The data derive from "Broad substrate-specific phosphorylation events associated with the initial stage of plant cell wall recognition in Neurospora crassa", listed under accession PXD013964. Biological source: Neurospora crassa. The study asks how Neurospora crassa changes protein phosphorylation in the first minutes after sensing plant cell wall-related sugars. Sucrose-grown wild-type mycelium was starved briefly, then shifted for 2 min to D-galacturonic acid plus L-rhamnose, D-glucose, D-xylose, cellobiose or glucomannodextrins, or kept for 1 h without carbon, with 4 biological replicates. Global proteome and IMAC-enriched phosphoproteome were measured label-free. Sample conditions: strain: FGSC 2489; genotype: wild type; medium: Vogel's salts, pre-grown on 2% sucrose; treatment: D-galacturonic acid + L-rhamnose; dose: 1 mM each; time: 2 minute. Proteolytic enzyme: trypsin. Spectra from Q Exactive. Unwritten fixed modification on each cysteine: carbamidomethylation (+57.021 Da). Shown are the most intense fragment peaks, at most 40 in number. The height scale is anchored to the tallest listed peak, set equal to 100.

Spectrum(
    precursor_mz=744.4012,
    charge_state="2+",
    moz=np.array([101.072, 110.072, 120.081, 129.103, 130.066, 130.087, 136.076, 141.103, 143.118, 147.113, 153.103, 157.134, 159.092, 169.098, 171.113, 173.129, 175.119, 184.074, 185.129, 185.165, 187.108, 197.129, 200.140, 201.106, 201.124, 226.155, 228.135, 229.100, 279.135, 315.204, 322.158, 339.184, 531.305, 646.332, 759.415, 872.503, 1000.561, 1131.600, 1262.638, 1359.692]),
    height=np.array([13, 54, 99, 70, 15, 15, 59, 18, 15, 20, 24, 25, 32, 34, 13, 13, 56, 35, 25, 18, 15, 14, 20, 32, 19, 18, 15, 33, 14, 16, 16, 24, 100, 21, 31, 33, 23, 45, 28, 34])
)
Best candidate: KPMMQLLDGWLR, 99%
Calculated monoisotopic mass: 1486.7789 Da | Bond coverage: 9 of 11 | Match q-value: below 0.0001 | From protein: Coatomer subunit gamma (NCU01992, Q7SFN9) | Location: 266-277 | Taxon: Neurospora crassa | Precursor neutral mass: 1486.788 Da | Stretches of unproven order: G9-L11
Peak identities: 531.305 y4, 175.119 y1, 1131.600 y9, 1359.692 y11, 872.503 y7, 159.092 imm. W, 759.415 y6, 1262.638 y10, 339.184 b3-H2O, 1000.561 y8, 646.332 y5, 226.155 b2, 101.072 imm. Q